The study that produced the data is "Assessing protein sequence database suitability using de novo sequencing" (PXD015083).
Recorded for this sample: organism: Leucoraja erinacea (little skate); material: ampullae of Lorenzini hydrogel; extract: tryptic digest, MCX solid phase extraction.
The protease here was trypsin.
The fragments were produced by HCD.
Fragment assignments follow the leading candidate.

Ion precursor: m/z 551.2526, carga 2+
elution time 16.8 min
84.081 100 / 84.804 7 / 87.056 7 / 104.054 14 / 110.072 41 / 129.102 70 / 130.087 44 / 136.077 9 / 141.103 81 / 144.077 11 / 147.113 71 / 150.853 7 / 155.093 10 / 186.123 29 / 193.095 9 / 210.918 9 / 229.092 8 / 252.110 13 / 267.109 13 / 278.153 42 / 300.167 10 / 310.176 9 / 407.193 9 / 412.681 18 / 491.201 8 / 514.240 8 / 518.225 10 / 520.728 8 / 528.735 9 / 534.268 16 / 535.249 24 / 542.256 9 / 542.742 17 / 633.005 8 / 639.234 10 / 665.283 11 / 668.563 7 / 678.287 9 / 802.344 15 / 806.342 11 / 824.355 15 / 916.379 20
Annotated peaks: immonium K-NH3 84.081, y1 147.113, y1-H2O 129.102, y1-NH3 130.087, y2 278.153, immonium H 110.072, b1 186.123, y7 916.379, b6++ 412.681, parent-NH3++ 542.742, y6 802.344, b6 824.355, immonium M 104.054, HE internal 267.109, NH internal 252.110, y5 665.283, b6-H2O 806.342, y4-H2O 518.225, b2 300.167, y3 407.193, b5-NH3 678.287, immonium N 87.056
Call: [+57.0215]-KNHEEEMK
Probability: 0.90
Modified residues: carbamidomethylation on the N-terminus
Theoretical neutral mass: 1100.4921 Da
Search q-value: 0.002
Measured neutral mass: 1100.491 Da